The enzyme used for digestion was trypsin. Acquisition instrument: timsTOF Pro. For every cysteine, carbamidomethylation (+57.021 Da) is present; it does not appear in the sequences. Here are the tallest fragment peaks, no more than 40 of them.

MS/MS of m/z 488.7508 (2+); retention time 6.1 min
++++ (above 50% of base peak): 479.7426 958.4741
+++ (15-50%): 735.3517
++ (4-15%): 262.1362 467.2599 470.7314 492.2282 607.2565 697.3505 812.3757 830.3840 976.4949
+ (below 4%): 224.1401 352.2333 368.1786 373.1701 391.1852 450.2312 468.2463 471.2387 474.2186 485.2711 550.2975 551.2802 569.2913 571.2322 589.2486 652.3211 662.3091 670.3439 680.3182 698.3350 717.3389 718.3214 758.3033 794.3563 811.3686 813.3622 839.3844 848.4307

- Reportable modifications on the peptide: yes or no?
  No, there is none to report.

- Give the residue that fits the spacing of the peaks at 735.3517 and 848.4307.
  Taking the difference yields 113.0790, in agreement with leucine or isoleucine (L/I), residue mass 113.0841.

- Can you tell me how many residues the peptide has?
  The peptide has 8 residues.

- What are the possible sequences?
  QLKDTEDK
Assignment confidence: firm
Lower-ranked matches: none

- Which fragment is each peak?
  262.1362: y2 | 391.1852: y3 | 492.2282: y4 | 607.2565: y5 | 735.3517: y6 | 368.1786: y6^2+ | 848.4307: y7 | 485.2711: b4 | 830.3840: b7 | 373.1701: y3-H2O | 474.2186: y4-H2O | 589.2486: y5-H2O | 717.3389: y6-H2O | 718.3214: y6-NH3 | 224.1401: b2-H2O | 352.2333: b3-H2O | 467.2599: b4-H2O | 468.2463: b4-NH3 | 569.2913: b5-NH3 | 697.3505: b6-H2O | 698.3350: b6-NH3 | 812.3757: b7-H2O | 813.3622: b7-NH3 | 479.7426: prec-H2O^2+ | 976.4949: prec

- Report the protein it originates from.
  Type I secretion outer membrane protein RsaFa (rsaFa, A0A0H3C731), residues 171 to 178.

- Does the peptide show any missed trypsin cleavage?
  1 (after K3).